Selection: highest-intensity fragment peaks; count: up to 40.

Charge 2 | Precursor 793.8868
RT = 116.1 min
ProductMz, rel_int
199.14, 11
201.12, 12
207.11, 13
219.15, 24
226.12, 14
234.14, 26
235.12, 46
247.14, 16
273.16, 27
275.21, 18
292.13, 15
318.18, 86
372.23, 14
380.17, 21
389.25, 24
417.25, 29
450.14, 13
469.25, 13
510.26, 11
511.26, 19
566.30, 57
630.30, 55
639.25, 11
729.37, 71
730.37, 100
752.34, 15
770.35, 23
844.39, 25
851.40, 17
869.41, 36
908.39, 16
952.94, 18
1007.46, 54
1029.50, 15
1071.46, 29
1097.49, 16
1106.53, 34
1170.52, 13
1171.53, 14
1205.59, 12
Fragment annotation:
| m/z | ion |
|---|---|
| 318.18 | b3 |
| 389.25 | a4 |
| 417.25 | b4 |
| 469.25 | y5-CH4SO |
| 566.30 | y6-CH4SO |
| 630.30 | y6 |
| 729.37 | y7-CH4SO |
| 844.39 | y8-CH4SO |
| 908.39 | y8 |
| 1007.46 | y9-CH4SO |
| 1071.46 | y9 |
| 1106.53 | y10-CH4SO |
| 1170.52 | y10 |
| 1171.53 | y10 13C |
| 1205.59 | y11-CH4SO |
Proposed peptide: VAFVVYDYPPGM[+15.9949]GR (0.90)
PTMs: oxidation on M12 | Intensity explained: 49% | Bond coverage: 5 of 13 | Source protein: magnesium chelatase (CT1955, H2VFJ5) | Observed mass: 1585.759 Da | Order not fixed by the main ion series: V1-F3, D7-Y8, P9-R14

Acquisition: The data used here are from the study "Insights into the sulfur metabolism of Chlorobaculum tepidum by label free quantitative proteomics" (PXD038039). organism=Chlorobaculum tepidum TLS. Sample conditions: material: whole cell lysate; time: 20 hours post incubation. Digest: trypsin. Peptides were fragmented with HCD.